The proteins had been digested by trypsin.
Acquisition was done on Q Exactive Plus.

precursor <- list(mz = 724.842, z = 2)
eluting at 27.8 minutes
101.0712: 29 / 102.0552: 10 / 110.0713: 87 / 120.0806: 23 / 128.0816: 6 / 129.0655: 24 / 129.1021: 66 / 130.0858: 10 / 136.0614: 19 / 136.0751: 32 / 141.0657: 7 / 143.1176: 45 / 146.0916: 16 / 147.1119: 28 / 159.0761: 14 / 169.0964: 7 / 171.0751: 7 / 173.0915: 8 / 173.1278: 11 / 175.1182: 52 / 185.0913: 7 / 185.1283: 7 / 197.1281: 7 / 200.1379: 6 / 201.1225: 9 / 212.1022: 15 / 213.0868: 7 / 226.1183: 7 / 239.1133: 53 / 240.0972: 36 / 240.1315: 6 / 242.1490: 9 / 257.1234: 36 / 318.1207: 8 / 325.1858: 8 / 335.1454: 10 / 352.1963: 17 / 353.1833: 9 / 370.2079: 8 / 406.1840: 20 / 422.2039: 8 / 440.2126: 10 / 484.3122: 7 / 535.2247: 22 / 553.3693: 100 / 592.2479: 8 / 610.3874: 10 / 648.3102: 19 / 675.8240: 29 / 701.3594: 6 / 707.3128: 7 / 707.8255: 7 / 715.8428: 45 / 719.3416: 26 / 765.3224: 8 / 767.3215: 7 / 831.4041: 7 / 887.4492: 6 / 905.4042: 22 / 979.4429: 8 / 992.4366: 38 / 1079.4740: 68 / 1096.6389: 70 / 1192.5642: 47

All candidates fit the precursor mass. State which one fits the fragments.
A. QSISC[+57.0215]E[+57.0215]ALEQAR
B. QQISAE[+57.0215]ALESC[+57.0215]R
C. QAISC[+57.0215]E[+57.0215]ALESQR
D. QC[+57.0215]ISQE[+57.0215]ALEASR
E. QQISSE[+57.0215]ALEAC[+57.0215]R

E fits best. Tally of matched b and y ions: 1 for A, 7 for B, 2 for C, 1 for D and 12 for E.

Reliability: probable, 90%
Fragment assignments: 175.1182 [y1 +R], 335.1454 [y2 +C[+57.0215]], 406.1840 [y3 +A], 535.2247 [y4 +E], 648.3102 [y5 +L], 719.3416 [y6 +A], 905.4042 [y7 +E[+57.0215]], 992.4366 [y8 +S], 1079.4740 [y9 +S], 1192.5642 [y10 +I], 257.1234 [b2 +QQ], 370.2079 [b3 +I], 318.1207 [y2-NH3], 239.1133 [b2-H2O], 240.0972 [b2-NH3], 352.1963 [b3-H2O], 353.1833 [b3-NH3], 440.2126 [b4-NH3], 101.0712 [a1], 715.8428 [parent-H2O++], 173.1278 [internal IS-CO], 185.1283 [internal AL], 201.1225 [internal IS], 242.1490 [internal QI], 102.0552 [E immonium]